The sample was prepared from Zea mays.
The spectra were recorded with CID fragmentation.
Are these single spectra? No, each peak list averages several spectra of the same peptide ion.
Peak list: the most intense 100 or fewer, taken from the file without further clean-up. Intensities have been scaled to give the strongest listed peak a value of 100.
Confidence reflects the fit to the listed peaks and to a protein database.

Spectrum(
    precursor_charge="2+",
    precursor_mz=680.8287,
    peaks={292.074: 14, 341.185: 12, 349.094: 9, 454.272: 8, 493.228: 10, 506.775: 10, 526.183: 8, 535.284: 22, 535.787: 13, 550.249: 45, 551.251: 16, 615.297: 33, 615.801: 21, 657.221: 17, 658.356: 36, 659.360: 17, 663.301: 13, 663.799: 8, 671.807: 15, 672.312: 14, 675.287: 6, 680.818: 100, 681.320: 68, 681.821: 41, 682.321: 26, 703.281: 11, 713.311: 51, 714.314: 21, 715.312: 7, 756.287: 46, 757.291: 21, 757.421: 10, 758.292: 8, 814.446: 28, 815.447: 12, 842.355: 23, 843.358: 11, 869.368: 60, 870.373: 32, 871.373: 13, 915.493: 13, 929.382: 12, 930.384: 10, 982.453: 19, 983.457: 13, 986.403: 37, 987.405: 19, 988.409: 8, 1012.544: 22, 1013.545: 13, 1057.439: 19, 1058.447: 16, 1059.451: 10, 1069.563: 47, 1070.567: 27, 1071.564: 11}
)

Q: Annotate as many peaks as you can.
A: 341.185 y3, 454.272 y4, 658.356 y6, 757.421 y7, 814.446 y8, 915.493 y9, 1012.544 y10, 506.775 y10^2, 1069.563 y11, 535.284 y11^2, 615.297 y12^2, 292.074 b2, 349.094 b3, 703.281 b7, 675.287 a7, 671.807 prec-H2O^2, 680.818 prec^2, 535.787 y11^2+i, 615.801 y12^2+i, 659.360 y6+i, 672.312 prec-H2O^2+i, 681.320 prec^2+i, 681.821 prec^2+2i, 682.321 prec^2+3i, 815.447 y8+i, 1013.545 y10+i, 1070.567 y11+i, 1071.564 y11+2i

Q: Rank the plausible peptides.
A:
* MC[+57.0215]GPTGVGFLHGK: 0.99

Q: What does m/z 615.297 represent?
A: The identity of the m/z 615.297 peak is y12^2: the last 12 residues (CGPTGVGFLHGK), charge 2+.